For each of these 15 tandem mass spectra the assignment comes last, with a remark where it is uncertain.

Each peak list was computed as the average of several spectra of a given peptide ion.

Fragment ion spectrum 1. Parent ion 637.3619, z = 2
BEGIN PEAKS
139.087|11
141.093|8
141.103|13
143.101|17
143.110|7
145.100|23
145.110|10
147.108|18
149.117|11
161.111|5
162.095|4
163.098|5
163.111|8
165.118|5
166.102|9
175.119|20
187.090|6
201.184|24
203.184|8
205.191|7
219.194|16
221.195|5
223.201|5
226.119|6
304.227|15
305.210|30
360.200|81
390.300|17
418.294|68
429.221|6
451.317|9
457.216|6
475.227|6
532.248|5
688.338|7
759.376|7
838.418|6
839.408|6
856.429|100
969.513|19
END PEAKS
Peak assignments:
175.119  y1
360.200  y3
475.227  y4
532.248  y5
688.338  y7
759.376  y8
856.429  y9
418.294  b1
457.216  y4-H2O
839.408  y9-NH3
390.300  a1
226.119  internal-PAG
305.210  tag ion
Putative peptide: [+304.2054]-IPAGVGN[+0.9840]GQR, probability 99%
Protein match: Curved DNA-binding protein (cbpA, P36659) | Location: 164-173 | Order taken from the database: G4-V5, G8-Q9

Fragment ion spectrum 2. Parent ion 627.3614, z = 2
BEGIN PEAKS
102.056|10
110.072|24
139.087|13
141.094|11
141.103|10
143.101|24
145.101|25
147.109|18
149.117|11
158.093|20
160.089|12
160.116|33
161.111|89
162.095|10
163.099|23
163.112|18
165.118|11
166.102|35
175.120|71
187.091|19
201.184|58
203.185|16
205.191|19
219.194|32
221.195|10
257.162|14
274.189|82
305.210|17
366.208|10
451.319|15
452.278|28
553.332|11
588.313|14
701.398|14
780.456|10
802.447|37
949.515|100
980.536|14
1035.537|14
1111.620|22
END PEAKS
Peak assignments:
175.120  y1
274.189  y2
588.313  y5
701.398  y6
802.447  y7
452.278  b1
553.332  b2
780.456  b4
980.536  b6
158.093  y1-NH3
257.162  y2-NH3
102.056  immonium E
305.210  tag ion
Putative peptide: [+304.2054]-FTINAEVR, probability 99%
Protein match: Large ribosomal subunit protein bL25 (rplY, P68919) | Location: 2-9 | Order taken from the database: A5-E6

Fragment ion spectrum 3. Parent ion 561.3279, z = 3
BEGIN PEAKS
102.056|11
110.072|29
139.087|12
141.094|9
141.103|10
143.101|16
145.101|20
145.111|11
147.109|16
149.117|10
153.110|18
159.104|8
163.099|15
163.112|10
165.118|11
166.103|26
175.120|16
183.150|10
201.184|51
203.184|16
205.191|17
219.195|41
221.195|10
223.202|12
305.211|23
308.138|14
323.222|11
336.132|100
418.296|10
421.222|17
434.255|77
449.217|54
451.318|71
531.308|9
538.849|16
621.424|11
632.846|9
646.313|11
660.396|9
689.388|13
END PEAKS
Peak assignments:
175.120  y1
159.104  y3++
646.313  y6
632.846  y9++
418.296  b1
102.056  immonium E
305.211  tag ion
Putative peptide: [+304.2054]-IK[+304.2054]ADAEEAAR, probability 90%
Protein match: Glycine--tRNA ligase beta subunit (glyS, P00961) | Location: 226-235 | Order taken from the database: K2-D4, A5-E7

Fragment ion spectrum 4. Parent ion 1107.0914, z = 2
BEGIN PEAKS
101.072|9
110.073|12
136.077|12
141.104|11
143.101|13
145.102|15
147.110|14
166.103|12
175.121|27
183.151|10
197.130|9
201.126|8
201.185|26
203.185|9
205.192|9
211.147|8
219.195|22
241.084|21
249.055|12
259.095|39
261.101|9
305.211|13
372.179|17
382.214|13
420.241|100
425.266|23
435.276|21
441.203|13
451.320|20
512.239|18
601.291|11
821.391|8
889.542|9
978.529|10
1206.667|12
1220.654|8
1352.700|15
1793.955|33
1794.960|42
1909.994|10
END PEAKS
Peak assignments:
175.121  y1
435.276  y3
1206.667  y10
1793.955  y15
420.241  b1
101.072  immonium Q
136.077  immonium Y
305.211  tag ion
1794.960  y15 13C
Putative peptide: [+304.2054]-DPIYVDLTQSVQDFLR, probability 90%
Protein match: Multidrug resistance protein MdtE (mdtE, P37636) | Location: 206-221 | Order taken from the database: P2-D6, L7-D13, F14-L15

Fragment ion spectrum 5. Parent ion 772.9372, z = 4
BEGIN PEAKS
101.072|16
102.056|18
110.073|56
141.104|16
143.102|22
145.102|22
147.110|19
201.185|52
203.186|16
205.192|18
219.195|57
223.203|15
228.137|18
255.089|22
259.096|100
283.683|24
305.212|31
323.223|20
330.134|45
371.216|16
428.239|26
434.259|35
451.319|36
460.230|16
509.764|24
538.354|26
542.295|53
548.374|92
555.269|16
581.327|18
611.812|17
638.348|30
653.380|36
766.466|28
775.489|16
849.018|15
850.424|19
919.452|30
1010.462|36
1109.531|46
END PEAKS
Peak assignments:
451.319  y1
548.374  y2
775.489  y9++
849.018  y10++
434.259  b1
581.327  b2
638.348  b3
850.424  b5
1010.462  b6
1109.531  b7
102.056  immonium E
305.212  tag ion
Putative peptide: [+304.2054]-EFGPDC[+57.0215]VLAVFAELNAAK[+304.2054]PK[+304.2054], probability 99%
Protein match: Probable pyruvate-flavodoxin oxidoreductase (ydbK, P52647) | Location: 370-389 | Order taken from the database: P4-D5, L8-V10, A12-K18

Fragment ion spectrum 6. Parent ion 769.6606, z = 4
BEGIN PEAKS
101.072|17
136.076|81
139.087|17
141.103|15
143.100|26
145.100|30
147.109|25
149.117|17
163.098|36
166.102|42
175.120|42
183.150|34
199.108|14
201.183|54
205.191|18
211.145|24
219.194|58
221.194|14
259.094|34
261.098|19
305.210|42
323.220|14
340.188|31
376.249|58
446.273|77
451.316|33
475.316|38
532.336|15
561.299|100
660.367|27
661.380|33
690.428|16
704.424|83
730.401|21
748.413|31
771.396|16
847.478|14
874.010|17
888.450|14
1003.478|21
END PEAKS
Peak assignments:
175.120  y1
446.273  y4
561.299  y5
660.367  y6
888.450  y8
1003.478  y9
376.249  b1
475.316  b2
532.336  b3
661.380  b4
748.413  b5
847.478  b6
704.424  b8++
874.010  b11++
730.401  b5-H2O
183.150  internal-PL-CO
211.145  internal-PL
340.188  internal-PLE
101.072  immonium Q
136.076  immonium Y
305.210  tag ion
Putative peptide: [+304.2054]-AVGESVQK[+304.2054]PLEYYDNNVN[+0.9840]GTLR, probability 99%
Protein match: UDP-glucose 4-epimerase (galE, P09147) | Location: 85-106 | Order taken from the database: Q7-K8, P9-E11, G19-L21

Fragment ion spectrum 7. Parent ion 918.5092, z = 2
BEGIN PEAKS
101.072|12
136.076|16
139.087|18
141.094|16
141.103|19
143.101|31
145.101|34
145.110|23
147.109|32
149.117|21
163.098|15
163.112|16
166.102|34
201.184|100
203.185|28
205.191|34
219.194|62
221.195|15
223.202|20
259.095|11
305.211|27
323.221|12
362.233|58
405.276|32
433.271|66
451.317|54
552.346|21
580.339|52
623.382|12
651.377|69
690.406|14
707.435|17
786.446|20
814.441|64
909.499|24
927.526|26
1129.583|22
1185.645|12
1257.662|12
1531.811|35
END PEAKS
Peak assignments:
451.317  y1
707.435  y3
909.499  y5
1185.645  y7
362.233  b1
433.271  b2
580.339  b3
651.377  b4
814.441  b5
927.526  b6
1129.583  b8
690.406  y3-NH3
405.276  a2
552.346  a3
623.382  a4
786.446  a5
101.072  immonium Q
136.076  immonium Y
305.211  tag ion
Putative peptide: [+304.2054]-GAFAYISDQQK[+304.2054], probability 99%
Protein match: Outer-membrane lipoprotein LolB (lolB, P61320) | Location: 56-66 | Order taken from the database: S7-D8

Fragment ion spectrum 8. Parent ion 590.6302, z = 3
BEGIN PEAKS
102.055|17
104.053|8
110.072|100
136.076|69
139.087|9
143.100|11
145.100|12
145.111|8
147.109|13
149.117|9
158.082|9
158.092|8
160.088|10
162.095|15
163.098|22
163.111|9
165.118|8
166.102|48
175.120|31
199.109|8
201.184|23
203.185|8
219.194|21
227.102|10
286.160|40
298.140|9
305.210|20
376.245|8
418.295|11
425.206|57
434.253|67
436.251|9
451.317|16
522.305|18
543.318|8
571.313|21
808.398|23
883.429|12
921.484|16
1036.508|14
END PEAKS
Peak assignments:
175.120  y1
522.305  y4
808.398  y7
921.484  y8
1036.508  y9
434.253  b1
571.313  b2
286.160  b2++
425.206  b4++
158.092  y1-NH3
543.318  a2
102.055  immonium E
110.072  immonium H
136.076  immonium Y
305.210  tag ion
Putative peptide: [+304.2054]-EHYDLGNDLFSR, probability 99%
Protein match: Cyclopropane-fatty-acyl-phospholipid synthase (cfa, P0A9H7) | Location: 118-129 | Order taken from the database: G6-D8, L9-S11

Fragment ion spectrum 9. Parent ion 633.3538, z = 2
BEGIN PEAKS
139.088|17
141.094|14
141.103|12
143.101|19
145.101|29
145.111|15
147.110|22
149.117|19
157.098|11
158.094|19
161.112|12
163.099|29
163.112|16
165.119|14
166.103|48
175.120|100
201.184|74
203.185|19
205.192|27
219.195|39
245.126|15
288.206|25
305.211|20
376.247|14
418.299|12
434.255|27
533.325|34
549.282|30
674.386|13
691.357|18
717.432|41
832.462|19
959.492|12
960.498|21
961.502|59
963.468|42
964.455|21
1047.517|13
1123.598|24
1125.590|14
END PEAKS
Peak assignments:
175.120  y1
717.432  y7
832.462  y8
434.255  b1
549.282  b2
691.357  b4
158.094  y1-NH3
245.126  y2-NH3
305.211  tag ion
Putative peptide: [+304.2054]-EDAAVTLSR, probability 99%
Protein match: Bifunctional glutamine synthetase adenylyltransferase/adenylyl-removing enzyme (glnE, P30870) | Location: 519-527 | Order taken from the database: V5-S8

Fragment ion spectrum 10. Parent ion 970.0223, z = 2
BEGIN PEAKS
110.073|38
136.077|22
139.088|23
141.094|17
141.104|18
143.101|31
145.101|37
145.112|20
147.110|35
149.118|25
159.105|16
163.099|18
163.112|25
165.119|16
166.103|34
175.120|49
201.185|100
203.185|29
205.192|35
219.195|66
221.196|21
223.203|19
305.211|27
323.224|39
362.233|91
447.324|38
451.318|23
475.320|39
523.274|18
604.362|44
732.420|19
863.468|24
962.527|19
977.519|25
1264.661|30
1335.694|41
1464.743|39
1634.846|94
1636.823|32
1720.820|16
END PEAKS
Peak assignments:
175.120  y1
977.519  y8
1264.661  y11
1335.694  y12
1464.743  y13
362.233  b1
475.320  b2
604.362  b3
732.420  b5
863.468  b6
962.527  b7
447.324  a2
305.211  tag ion
Putative peptide: [+304.2054]-GIEAGMVFVNTQNVR, probability 99%
Order taken from the database: F8-V14

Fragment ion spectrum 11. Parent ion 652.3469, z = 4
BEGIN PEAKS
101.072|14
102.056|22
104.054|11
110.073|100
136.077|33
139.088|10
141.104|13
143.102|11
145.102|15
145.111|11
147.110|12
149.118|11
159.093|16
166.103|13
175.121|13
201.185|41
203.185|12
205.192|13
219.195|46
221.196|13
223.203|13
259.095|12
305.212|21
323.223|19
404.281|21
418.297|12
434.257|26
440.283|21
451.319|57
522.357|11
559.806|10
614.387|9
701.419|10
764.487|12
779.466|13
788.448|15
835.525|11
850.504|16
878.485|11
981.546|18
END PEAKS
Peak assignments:
451.319  y1
614.387  y2
701.419  y3
788.448  y4
434.257  b1
878.485  b5
101.072  immonium Q
102.056  immonium E
136.077  immonium Y
305.212  tag ion
Putative peptide: [+304.2054]-ELTTEIDN[+0.9840]NIEQISSYK[+304.2054], probability 45% or [+304.2054]-ELTTEIDNN[+0.9840]IEQISSYK[+304.2054], probability 45%

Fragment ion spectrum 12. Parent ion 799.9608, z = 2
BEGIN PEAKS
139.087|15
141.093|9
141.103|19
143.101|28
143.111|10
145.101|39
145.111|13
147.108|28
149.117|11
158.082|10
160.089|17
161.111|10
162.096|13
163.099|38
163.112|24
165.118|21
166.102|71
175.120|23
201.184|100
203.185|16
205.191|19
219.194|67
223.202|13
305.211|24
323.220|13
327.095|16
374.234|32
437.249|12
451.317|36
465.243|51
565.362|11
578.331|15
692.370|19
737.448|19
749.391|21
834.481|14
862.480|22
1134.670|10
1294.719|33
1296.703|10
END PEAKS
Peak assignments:
451.317  y1
565.362  y2
737.448  y4
1134.670  y8
465.243  b1
578.331  b2
692.370  b3
749.391  b4
862.480  b5
437.249  a1
834.481  a5
305.211  tag ion
Putative peptide: [+304.2054]-C[+57.0215]INGITANK[+304.2054], probability 99%
Protein match: Aspartate ammonia-lyase (aspA, P0AC38) | Location: 390-398 | Order taken from the database: T6-A7

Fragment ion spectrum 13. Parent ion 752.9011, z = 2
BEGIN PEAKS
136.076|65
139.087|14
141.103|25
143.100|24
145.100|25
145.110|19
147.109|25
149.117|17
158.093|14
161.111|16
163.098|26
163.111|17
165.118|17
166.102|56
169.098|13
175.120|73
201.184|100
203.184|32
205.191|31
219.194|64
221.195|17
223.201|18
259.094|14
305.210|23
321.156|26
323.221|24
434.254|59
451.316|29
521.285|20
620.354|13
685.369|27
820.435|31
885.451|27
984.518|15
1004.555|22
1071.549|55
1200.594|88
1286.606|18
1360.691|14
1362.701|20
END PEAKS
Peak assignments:
175.120  y1
685.369  y5
885.451  y7
984.518  y8
1071.549  y9
434.254  b1
521.285  b2
620.354  b3
820.435  b5
1004.555  b7
158.093  y1-NH3
321.156  y2-NH3
136.076  immonium Y
305.210  tag ion
Putative peptide: [+304.2054]-ESVAELAYYR, probability 99%
Protein match: Oligoribonuclease (orn, P0A784) | Location: 166-175 | Order taken from the database: A4-E5, L6-A7

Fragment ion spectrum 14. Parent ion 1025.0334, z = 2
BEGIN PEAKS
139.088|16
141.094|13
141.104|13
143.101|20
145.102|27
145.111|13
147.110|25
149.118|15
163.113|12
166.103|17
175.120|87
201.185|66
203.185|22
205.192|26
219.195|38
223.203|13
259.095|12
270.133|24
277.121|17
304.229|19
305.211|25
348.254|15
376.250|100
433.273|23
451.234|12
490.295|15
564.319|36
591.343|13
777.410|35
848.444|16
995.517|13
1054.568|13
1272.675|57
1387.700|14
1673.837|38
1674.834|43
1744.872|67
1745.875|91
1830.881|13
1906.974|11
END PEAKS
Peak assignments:
175.120  y1
451.234  y3
564.319  y4
1054.568  y8
1272.675  y10
1387.700  y11
1673.837  y15
376.250  b1
433.273  b2
490.295  b3
591.343  b4
777.410  b6
848.444  b7
995.517  b8
348.254  a1
277.121  internal-FE
305.211  tag ion
1674.834  y15 13C
Putative peptide: [+304.2054]-AGGTADAFTLFELFER, probability 99%
Protein match: ATP-dependent protease subunit HslV (hslV, P0A7B8) | Location: 48-63 | Order taken from the database: T9-E12, F14-E15

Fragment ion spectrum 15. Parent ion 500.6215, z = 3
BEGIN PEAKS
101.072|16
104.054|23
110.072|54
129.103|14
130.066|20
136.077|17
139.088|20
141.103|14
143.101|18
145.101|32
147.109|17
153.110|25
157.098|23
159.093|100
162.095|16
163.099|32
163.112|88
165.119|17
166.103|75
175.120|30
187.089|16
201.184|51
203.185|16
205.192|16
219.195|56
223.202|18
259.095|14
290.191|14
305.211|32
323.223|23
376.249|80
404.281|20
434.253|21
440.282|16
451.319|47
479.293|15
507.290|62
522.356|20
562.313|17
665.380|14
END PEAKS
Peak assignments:
451.319  y1
522.356  y2
376.249  b1
507.290  b2
479.293  a2
665.380  a3
104.054  immonium M
159.093  immonium W
305.211  tag ion
Putative peptide: [+304.2054]-AMWPSTAK[+304.2054], probability 99%
Protein match: Cardiolipin synthase A (clsA, P0A6H8) | Location: 73-80 | Order taken from the database: W3-T6

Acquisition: The biological source of the sample is Escherichia coli. Fragmentation mode: HCD.